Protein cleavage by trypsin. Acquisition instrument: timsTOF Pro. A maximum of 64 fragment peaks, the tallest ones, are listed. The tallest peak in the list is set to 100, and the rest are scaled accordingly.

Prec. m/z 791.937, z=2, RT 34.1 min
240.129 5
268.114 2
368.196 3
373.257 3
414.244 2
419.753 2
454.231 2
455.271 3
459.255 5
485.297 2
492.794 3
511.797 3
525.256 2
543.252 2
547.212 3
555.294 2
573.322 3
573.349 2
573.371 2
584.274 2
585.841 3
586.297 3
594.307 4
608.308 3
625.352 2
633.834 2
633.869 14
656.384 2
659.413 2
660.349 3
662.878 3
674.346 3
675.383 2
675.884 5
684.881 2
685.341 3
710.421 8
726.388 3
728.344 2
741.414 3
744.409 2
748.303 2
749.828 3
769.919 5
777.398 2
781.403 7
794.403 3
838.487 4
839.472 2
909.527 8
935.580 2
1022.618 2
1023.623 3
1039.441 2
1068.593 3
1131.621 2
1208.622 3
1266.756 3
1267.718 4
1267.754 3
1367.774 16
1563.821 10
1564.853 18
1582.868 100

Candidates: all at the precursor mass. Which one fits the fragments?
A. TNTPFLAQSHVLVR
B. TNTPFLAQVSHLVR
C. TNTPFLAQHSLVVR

Result: C, TNTPFLAQHSLVVR. Looking at matched b and y ions, we get 11 for A, 11 for B and 13 for C.

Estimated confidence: almost certain, 99%
Assignments: y3 (373.257), y5 (573.371), y6 (710.421), y7 (838.487), y7++ (419.753), y8 (909.527), y8++ (455.271), y9 (1022.618), y11 (1266.756), y11++ (633.869), y12 (1367.774), y13++ (741.414), b6 (674.346), y11-NH3++ (625.352), y12-H2O++ (675.383), y12-NH3++ (675.884), b5-H2O (543.252), precursor (1582.868), y9 iso1 (1023.623), y11 iso1 (1267.754)